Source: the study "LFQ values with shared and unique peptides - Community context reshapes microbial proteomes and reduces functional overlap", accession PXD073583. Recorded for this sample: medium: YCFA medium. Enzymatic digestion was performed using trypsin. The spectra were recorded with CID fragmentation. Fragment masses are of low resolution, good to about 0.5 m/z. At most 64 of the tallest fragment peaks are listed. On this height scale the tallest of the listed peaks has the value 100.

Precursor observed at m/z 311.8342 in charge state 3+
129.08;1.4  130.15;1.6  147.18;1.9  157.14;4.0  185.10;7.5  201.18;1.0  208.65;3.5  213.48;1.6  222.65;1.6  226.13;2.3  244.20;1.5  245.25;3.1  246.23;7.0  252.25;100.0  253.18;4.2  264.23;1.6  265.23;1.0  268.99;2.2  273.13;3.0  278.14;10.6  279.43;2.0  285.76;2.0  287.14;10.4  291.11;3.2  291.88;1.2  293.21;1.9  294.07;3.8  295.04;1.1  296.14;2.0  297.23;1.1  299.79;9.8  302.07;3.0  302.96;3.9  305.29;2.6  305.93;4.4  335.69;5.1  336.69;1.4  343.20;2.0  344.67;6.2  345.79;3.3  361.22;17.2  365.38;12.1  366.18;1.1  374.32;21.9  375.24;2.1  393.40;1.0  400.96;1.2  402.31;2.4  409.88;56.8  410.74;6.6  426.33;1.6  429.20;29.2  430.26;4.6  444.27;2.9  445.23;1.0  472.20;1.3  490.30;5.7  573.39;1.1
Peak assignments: 361.22 (y3), 490.30 (y4), 374.32 (y6^2+), 444.27 (b4), 287.14 (b5^2+), 365.38 (y6-18^2+), 278.14 (b5-18^2+), 445.23 (b4 13C)
Match: EGEKETLK
Conf.: medium
Competing matches: TENVETLK (very low)
Neutral mass: 932.481 Da